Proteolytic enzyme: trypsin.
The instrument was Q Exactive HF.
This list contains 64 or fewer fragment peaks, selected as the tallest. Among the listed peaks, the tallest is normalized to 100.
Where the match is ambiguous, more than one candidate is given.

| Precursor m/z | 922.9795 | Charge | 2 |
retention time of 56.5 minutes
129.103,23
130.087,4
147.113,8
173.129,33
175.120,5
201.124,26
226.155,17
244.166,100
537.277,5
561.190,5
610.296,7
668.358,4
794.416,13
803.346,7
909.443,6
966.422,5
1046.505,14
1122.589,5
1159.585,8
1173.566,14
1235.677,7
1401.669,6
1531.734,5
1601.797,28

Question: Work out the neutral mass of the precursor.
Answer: 1843.944 Da = 2 × (m/z − 1.00728).

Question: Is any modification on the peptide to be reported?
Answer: Negative.

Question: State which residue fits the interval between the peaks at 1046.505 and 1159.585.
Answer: The gap amounts to 113.080; the matching residue is leucine or isoleucine (L/I) at residue mass 113.084.

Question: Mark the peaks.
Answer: y1 +K (147.113), y2 +P (244.166), y6 (610.296), y8 +AI (794.416), y9 +D (909.443), y10 +H (1046.505), y11 +L (1159.585), b2 +TV (201.124), b11 (1122.589), b16 (1601.797), y1-H2O (129.103), y1-NH3 (130.087), y2-H2O (226.155), b7-H2O (668.358), a2 (173.129)

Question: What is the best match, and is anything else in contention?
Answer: TVLDSGLLHDAIGGHDPK
Reliability: 0.99
Alternative assignments: none

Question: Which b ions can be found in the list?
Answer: b2, b11 and b16.